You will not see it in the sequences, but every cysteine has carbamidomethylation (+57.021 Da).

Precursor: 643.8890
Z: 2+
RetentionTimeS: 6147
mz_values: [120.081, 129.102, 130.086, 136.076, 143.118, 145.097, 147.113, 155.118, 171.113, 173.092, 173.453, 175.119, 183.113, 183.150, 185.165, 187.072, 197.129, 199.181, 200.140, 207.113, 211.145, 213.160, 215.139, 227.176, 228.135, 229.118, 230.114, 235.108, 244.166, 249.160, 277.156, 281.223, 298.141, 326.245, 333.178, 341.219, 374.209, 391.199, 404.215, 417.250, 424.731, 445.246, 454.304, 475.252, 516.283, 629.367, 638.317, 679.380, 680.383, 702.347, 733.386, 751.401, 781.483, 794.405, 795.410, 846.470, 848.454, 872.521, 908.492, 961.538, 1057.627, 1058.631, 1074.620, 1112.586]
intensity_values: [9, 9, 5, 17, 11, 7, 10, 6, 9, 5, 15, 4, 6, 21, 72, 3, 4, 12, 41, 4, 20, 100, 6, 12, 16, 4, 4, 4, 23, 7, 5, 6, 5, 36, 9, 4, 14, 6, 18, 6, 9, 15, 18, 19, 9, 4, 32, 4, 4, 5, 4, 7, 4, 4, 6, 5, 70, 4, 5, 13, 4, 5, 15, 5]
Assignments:
mz,ion
213.160,b2+
185.165,a2+
848.454,y8+
326.245,b3+
638.317,y6+
183.150,int LP-CO
211.145,int LP
475.252,y5+
404.215,y4+
136.076,immonium Y
1074.620,y10+
445.246,int PIYA
374.209,int PIY
961.538,y9+
199.181,int IL-CO
227.176,int IL
147.113,y1+
129.102,y1-H2O+
516.283,int PIYAA
424.731,y8++
333.178,y3+
249.160,int IY-CO
751.401,y7+
130.086,y1-NH3+
277.156,int IY
207.113,int YA-CO
733.386,y7-H2O+
235.108,int YA
187.072,int GE
ID: VILLPIYAAGEK - 0.99
Formula: C62H103N13O16; Calculated monoisotopic mass: 1285.7646 Da; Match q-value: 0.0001

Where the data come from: The biological source of the sample is Fusobacterium nucleatum subsp. nucleatum ATCC 23726. Experimental condition: strain: ATCC 23726; material: cells; genome: NZ_CP028109.1. Protease used: trypsin. How were the spectra acquired? On Orbitrap Fusion, using HCD.